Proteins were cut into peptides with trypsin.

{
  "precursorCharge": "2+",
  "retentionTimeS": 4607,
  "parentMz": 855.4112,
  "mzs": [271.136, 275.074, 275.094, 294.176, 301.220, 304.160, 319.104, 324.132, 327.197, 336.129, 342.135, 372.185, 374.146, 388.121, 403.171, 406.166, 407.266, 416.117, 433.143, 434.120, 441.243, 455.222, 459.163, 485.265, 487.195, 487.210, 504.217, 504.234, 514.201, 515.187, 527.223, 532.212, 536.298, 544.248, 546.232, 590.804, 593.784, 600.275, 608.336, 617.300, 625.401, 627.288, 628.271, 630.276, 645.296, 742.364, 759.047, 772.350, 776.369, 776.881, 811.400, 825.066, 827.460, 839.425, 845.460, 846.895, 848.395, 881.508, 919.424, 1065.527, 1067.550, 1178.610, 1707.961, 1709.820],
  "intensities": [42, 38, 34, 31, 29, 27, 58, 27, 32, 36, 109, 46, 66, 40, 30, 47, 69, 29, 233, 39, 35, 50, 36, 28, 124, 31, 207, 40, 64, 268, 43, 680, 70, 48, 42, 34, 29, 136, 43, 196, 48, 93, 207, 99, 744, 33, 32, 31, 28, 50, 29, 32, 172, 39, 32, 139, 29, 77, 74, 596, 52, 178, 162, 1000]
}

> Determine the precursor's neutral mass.
Subtract 1.00728 from the m/z and multiply the result by 2: 1708.808 Da.

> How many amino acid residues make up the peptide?
It has 15 residues.

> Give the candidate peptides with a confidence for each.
{"TGC[+57.0215]NVLPETMAELFK": "99%"}

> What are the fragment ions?
645.30 b6; 532.21 b5; 1065.53 y9; 515.19 b5-17; 433.14 b4; 504.22 a5; 628.27 b6-17; 617.30 a6; 1178.61 y10; 846.90 parent-17^2+; 627.29 b6-18; 536.30 y4; 407.27 y3; 374.15 internal-C[+57.0215]NV; 514.20 b5-18; 319.10 b3; 839.43 y7; 742.36 b7; 327.20 internal-NVL; 294.18 y2; 416.12 b4-17; 776.37 y13^2+